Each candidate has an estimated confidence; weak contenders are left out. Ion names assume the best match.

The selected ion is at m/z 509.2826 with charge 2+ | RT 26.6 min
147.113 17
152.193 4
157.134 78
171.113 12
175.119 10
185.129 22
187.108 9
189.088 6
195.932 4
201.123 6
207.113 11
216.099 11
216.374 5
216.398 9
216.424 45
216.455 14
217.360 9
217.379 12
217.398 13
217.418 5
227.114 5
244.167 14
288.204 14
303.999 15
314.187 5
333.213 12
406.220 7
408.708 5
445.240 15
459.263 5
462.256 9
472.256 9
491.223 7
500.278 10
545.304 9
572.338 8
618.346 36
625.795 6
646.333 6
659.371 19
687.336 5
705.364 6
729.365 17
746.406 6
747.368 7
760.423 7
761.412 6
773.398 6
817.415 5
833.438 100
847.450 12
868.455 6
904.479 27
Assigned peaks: y1 at 147.113, b2 at 171.113, y2 at 244.167, y4 at 459.263, precursor-H2O²⁺ at 500.278, y5 at 572.338, a7 at 618.346, b7 at 646.333, y6 at 659.371, y7 at 760.423, y8 at 847.450, y9 at 904.479
Shortlist:
1. LGSTSLSQPK, 99%
Formula: C43H76N12O16; Calculated mass: 1016.5502 Da; Mass error: +0.4 ppm; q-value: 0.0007; From protein: Heterochromatin protein 1-binding protein 3 (hp1bp3, A0A8M1NV21); Position in protein: 128-137; Taxon: Danio rerio; Residues the ladder does not order: none

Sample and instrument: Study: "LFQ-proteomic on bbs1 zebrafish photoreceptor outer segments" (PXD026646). Biological source: Danio rerio. Conditions of this sample: material: photoreceptor outer segments (retina); genotype: wild type sibling; time: adult, 5 months; extract: sucrose gradient enriched outer segments. The peptides result from digestion with trypsin. The instrument in this experiment was Q Exactive HF; ions were fragmented by HCD.